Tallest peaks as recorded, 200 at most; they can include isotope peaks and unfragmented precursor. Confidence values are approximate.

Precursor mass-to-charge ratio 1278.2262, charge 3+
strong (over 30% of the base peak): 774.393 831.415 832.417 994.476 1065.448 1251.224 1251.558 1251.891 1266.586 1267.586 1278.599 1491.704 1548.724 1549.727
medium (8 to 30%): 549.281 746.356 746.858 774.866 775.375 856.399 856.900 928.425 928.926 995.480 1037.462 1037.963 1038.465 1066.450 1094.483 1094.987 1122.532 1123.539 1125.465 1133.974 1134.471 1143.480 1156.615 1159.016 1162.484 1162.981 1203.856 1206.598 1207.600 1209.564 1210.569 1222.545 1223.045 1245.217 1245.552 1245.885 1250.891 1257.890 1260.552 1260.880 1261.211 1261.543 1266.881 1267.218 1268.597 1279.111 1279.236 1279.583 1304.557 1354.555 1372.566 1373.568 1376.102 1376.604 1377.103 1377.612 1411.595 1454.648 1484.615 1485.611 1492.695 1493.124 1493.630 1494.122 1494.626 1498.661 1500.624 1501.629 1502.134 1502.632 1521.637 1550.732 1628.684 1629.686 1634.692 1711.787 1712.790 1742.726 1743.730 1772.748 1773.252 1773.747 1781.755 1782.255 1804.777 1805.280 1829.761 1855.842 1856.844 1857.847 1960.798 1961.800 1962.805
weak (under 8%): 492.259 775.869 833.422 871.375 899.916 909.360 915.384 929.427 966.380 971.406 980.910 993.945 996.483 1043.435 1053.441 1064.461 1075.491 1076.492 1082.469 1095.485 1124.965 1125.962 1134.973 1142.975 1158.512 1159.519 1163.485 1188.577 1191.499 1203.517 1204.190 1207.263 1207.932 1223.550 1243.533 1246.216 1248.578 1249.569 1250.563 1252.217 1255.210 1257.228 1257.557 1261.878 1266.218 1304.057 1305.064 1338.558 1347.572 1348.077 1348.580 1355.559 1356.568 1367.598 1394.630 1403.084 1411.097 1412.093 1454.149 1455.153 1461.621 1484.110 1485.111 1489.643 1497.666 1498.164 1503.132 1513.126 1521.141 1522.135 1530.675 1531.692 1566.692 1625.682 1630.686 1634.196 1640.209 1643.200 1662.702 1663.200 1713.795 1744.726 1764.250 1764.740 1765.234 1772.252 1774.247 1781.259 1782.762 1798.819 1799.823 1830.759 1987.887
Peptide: QPSGGQM(+15.99)HSGVGSYQQNSMGSYGPQGSQYGPQGGYPR
Match probability: 99%
Modified residues: oxidation on M7
Formula: C160H234N50O57S2
Theoretical neutral mass: 3831.6390 Da
Intensity explained: 70%
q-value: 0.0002
Protein: AT-rich interactive domain-containing protein 1A (Arid1a, A2BH40)
Position in protein: 776-812
Species: Mus musculus
Observed mass: 3831.657 Da
Order not fixed by the main ion series: Q1-H8, G10-V11, G12-Y14, P24-Q25, P31-Q32, G34-Y35, P36-R37
Explained peaks: y4 (492.259), y5 +G (549.281), y7 +PQ (774.393), y8 +G (831.415), y9 +Y (994.476), y10 +Q (1122.532), y11 +S (1209.564), y12 +G (1266.586), y14 +PQ (1491.704), y14^2+ (746.356), y15 +G (1548.724), y15^2+ (774.866), y16 +Y (1711.787), y16^2+ (856.399), y17 +S (1798.819), y17^2+ (899.916), y18 +G (1855.842), y18^2+ (928.425), y19^2+ +M (993.945), y20^2+ +S (1037.462), y21^2+ +N (1094.483), y22^2+ +Q (1158.512), y23^2+ +Q (1222.545), y26^2+ +GSY (1376.102), y28^2+ +GV (1454.149), y29^2+ +S (1497.666), b11 (1082.469), b22^2+ (1142.975), b35^2+ (1781.259), y12-H2O (1248.578), y12-NH3 (1249.569), y26-NH3^2+ (1367.598), b9-NH3 (909.360), b10-NH3 (966.380), b11-H2O (1064.461), b11-NH3 (1065.448), b12-CH4SO (1075.491), b14-NH3 (1372.566), b15-NH3 (1500.624), b16-NH3 (1628.684), b17-NH3 (1742.726), b17-H2O^2+ (871.375), b18-NH3^2+ (915.384), b19-NH3 (1960.798), b19-NH3^2+ (980.910), b22-H2O^2+ (1133.974), b23-H2O^2+ (1162.484), b28-H2O^2+ (1411.097), b29-NH3^2+ (1493.124), b30-H2O^2+ (1521.141), b30-NH3^2+ (1521.637), b32-NH3^2+ (1634.196), b33-NH3^2+ (1662.702), b35-H2O^2+ (1772.252), y14^2+ 13C (746.858), y15^2+ 13C (775.375), y8 13C (832.417), y8 13C2 (833.422), y16^2+ 13C (856.900), y18^2+ 13C (928.926), y18^2+ 13C2 (929.427), y9 13C (995.480), y9 13C2 (996.483), y20^2+ 13C (1037.963), y20^2+ 13C2 (1038.465), b11-NH3 13C (1066.450), b12-CH4SO 13C (1076.492), y21^2+ 13C (1094.987), y21^2+ 13C2 (1095.485), y10 13C (1123.539), b22-H2O^2+ 13C (1134.471), b22-H2O^2+ 13C2 (1134.973), b22^2+ 13C (1143.480), y22^2+ 13C (1159.016), y22^2+ 13C2 (1159.519), b23-H2O^2+ 13C (1162.981), b23-H2O^2+ 13C2 (1163.485), y11 13C (1210.569), y23^2+ 13C (1223.045), y23^2+ 13C2 (1223.550), y12-NH3 13C (1250.563), y12 13C (1267.586), y12 13C2 (1268.597), b14-NH3 13C (1373.568), y26^2+ 13C (1376.604), y26^2+ 13C2 (1377.103), y26^2+ 13C3 (1377.612), b28-H2O^2+ 13C (1411.595), b28-H2O^2+ 13C2 (1412.093), y28^2+ 13C (1454.648), y28^2+ 13C2 (1455.153), y14 13C (1492.695), b29-NH3^2+ 13C (1493.630), b29-NH3^2+ 13C2 (1494.122), b29-NH3^2+ 13C3 (1494.626), y29^2+ 13C (1498.164), y29^2+ 13C2 (1498.661), b15-NH3 13C (1501.629), b15-NH3 13C2 (1502.632), b30-NH3^2+ 13C (1522.135), y15 13C (1549.727), y15 13C2 (1550.732), b16-NH3 13C (1629.686), b16-NH3 13C2 (1630.686), b32-NH3^2+ 13C (1634.692), b33-NH3^2+ 13C (1663.200), y16 13C (1712.790), y16 13C2 (1713.795), b17-NH3 13C (1743.730), b17-NH3 13C2 (1744.726), b35-H2O^2+ 13C (1772.748), b35-H2O^2+ 13C2 (1773.252), b35-H2O^2+ 13C3 (1773.747), b35^2+ 13C (1781.755), b35^2+ 13C2 (1782.255), b35^2+ 13C3 (1782.762), y17 13C (1799.823), y18 13C (1856.844), y18 13C2 (1857.847), b19-NH3 13C (1961.800), b19-NH3 13C2 (1962.805)

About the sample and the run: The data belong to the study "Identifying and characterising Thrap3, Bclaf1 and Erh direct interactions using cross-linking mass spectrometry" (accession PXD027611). Species sampled: Mus musculus. Endogenous BAF complex was immunoprecipitated with an anti-Arid1a antibody from mouse embryonic stem cell nuclear extracts and cross-linked on beads with the MS-cleavable cross-linker DSSO to map protein interaction surfaces. Several independent cross-linking experiments were analysed, revealing cross-links among co-purifying Thrap3, Bclaf1 and Erh. Sample conditions: strain: mouse embryonic stem cells; material: nuclear extract; treatment: DSSO cross-linking; extract: anti-ARID1A immunoprecipitation, high-pH reversed-phase fractionated. Protease used: trypsin. Fragmentation was carried out by CID, with Orbitrap Fusion Lumos as the instrument.